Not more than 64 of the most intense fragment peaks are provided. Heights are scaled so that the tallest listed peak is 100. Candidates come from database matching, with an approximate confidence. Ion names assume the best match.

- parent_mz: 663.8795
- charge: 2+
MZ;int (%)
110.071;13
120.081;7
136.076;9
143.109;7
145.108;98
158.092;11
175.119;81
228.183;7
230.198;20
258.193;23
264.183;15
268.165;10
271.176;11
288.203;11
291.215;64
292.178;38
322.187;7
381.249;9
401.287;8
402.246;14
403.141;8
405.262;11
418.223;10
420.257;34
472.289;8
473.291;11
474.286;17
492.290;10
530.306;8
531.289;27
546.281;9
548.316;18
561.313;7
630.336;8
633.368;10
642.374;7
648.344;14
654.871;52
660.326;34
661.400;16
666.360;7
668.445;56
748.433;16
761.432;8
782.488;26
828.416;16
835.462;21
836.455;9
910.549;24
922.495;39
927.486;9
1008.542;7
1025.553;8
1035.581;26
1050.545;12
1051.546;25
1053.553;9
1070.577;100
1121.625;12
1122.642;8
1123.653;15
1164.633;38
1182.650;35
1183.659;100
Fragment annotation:
291.215,y1
420.257,y2
548.316,y3
661.400,y4
748.433,y5
835.462,y6
922.495,y7
1035.581,y8
292.178,b1
405.262,b2
492.290,b3
666.360,b5
402.246,y2-H2O
530.306,y3-H2O
531.289,y3-NH3
474.286,b3-H2O
561.313,b4-H2O
648.344,b5-H2O
761.432,b6-H2O
264.183,a1
654.871,prec-H2O^2
120.081,Imm-F
145.108,cleaved tag
Possible sequences:
1. (itraq4)-FLSSSLQEK(itraq4) [0.99]
Mods: an iTRAQ 4-plex tag on the N-terminus and an iTRAQ 4-plex tag on K9; Theoretical neutral mass: 1325.7435 Da; Explained intensity: 40%; Backbone bonds with an ion: 8 of 8; Protein match: Coiled-coil domain-containing protein 40 (Ccdc40, Q8BI79); Protein positions: 1075-1083; Precursor neutral mass: 1325.744 Da; Order not fixed by the main ion series: none

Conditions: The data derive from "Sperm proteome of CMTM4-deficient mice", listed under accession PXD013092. The sample is from Mus musculus. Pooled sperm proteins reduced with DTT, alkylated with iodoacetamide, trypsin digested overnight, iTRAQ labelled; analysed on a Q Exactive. The digesting enzyme was trypsin. Measured on Q Exactive.